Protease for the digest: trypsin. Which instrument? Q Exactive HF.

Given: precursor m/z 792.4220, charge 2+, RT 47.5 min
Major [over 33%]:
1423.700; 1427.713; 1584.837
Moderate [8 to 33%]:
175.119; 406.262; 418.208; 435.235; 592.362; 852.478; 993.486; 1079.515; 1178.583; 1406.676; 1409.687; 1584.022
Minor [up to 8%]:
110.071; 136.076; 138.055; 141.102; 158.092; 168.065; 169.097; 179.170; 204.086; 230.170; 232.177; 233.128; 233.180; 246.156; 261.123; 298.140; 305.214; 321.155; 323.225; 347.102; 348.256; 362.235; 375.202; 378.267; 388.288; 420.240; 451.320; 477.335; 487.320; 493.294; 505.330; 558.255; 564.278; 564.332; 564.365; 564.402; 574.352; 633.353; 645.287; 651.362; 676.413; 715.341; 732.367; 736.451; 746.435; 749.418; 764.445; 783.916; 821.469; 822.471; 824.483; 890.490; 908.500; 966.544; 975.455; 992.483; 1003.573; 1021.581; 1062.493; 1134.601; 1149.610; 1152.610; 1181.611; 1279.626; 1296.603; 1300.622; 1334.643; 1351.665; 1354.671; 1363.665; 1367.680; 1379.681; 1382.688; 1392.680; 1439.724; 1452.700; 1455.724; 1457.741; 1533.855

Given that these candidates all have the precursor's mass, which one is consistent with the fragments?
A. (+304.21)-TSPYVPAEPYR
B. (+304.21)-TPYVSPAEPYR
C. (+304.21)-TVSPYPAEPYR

Answer: C
Looking at matched b and y ions, we get 9 for A, 8 for B and 12 for C.

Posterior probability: 0.99
Labelled peaks: imm(Y) = 136.076, y1-NH3 = 158.092, y1 = 175.119, int PAE = 298.140, cleaved tag = 305.214, y2-NH3 = 321.155, a1 = 378.267, b1 = 406.262, y3-NH3 = 418.208, y3 = 435.235, a2 = 477.335, b2-H2O = 487.320, b2 = 505.330, int PYPAE = 558.255, y4 = 564.278, a3 = 564.365, b3-H2O = 574.352, b3 = 592.362, y6-NH3 = 715.341, y6 = 732.367, prec-NH3^2 = 783.916, a5 = 824.483, b5 = 852.478, y8-NH3 = 975.455, y8 = 992.483, y9-NH3 = 1062.493, y9 = 1079.515, b8 = 1149.610, y10 = 1178.583